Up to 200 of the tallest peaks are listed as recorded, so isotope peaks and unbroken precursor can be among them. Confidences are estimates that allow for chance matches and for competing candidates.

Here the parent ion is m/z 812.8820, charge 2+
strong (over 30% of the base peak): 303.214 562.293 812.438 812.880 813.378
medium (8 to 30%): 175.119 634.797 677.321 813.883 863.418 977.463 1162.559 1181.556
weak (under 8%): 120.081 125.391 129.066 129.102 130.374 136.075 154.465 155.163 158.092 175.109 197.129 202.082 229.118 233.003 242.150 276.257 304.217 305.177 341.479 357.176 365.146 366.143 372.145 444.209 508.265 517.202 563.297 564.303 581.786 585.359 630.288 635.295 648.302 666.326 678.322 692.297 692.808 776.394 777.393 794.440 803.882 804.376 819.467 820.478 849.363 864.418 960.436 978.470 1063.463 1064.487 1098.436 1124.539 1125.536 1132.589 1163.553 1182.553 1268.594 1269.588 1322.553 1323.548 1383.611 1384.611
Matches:
1. GALDSGFNSVDSGDKR (confident)
Mods: none
Formula: C66H105N21O27
Precursor mass error: +0.4 ppm
Share of listed intensity explained: 73%
Bonds covered: 12 of 15
From protein: DISP complex protein LRCH3 (LRCH3, Q96II8)
Position in protein: 307-322
Protein's organism: Homo sapiens
Measured neutral mass: 1623.749 Da
Order taken from the database: G1-A2, S12-D14
Ion assignments:
- 813.38: prec²⁺ iso1
- 812.88: prec²⁺
- 303.21: y2
- 562.29: y5
- 813.88: prec²⁺ iso2
- 977.46: y9
- 677.32: y6
- 863.42: y8
- 175.12: y1
- 1181.56: y11
- 634.80: y12²⁺
- 1063.46: b11
- 1322.55: b14
- 563.30: y5 iso1
- 1268.59: y12
- 776.39: y7
- 1124.54: y10
- 864.42: y8 iso1
- 1269.59: y12 iso1
- 635.30: y12²⁺ iso1
- 304.22: y2 iso1
- 678.32: y6 iso1
- 978.47: y9 iso1
- 229.12: internal LD
- 804.38: prec-NH3²⁺
- 1323.55: b14 iso1
- 648.30: b7
- 1125.54: y10 iso1
- 242.15: b3
- 1383.61: y13
- 202.08: internal NS
- 357.18: b4
- 444.21: b5
- 1384.61: y13 iso1
- 1182.55: y11 iso1
- 960.44: y9-NH3
- 630.29: b7-H2O
- 803.88: prec-H2O²⁺
- 120.08: imm(F)
- 849.36: b9
- 777.39: y7 iso1
- 564.30: y5 iso2
- 158.09: y1-NH3
- 129.07: b2

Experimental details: Organism(s): Homo sapiens. Fragmentation was done with HCD.